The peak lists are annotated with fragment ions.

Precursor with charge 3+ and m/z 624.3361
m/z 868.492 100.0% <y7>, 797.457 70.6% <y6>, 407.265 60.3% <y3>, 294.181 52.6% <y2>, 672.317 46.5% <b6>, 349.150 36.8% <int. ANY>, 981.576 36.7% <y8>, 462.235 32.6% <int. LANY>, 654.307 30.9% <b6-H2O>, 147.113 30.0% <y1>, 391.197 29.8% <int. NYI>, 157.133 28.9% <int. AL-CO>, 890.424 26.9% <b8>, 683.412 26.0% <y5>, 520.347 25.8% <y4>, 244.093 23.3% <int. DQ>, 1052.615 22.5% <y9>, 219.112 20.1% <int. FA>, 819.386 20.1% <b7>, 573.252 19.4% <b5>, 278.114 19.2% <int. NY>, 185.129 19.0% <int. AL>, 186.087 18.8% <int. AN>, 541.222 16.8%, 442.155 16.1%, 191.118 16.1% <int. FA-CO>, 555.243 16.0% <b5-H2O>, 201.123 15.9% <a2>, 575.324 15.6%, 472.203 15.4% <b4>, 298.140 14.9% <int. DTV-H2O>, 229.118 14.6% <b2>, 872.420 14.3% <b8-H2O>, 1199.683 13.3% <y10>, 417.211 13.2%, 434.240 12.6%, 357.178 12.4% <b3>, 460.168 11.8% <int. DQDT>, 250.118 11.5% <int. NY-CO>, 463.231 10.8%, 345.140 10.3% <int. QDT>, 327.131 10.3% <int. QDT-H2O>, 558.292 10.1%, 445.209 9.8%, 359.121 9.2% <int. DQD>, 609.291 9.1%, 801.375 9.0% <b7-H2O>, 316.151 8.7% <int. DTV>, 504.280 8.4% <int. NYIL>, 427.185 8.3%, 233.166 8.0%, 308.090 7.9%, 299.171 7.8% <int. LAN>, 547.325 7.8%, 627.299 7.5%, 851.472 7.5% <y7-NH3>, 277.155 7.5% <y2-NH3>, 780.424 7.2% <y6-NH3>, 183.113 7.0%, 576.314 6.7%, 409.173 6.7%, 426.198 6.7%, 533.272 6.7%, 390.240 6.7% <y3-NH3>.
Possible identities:
1) LDQDTVFALANYILFK - very high
Modified residues: none
Molecular formula: C89H135N19O25
Bonds covered: 14 of 15
Precursor neutral mass: 1869.986 Da
Residues the ladder does not order: L1-D2

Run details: The sample was taken from Mus musculus. The study asks how loss of the intracellular protein disulphide isomerase ERp5 (Pdia6) affects platelet ER stress and secretion, using mice with a platelet-specific ERp5 knockout (Pf4Cre+/ERp5fl/fl) and wild-type controls. Platelet lysates and thrombin-activated releasates were profiled by label-free proteomics. The sample: genotype: wild type; material: platelet releasate; treatment: thrombin 0.5 U/ml; time: 5 min; sex: male. Protease used: trypsin. Instrument: Q Exactive HF; fragmentation: HCD.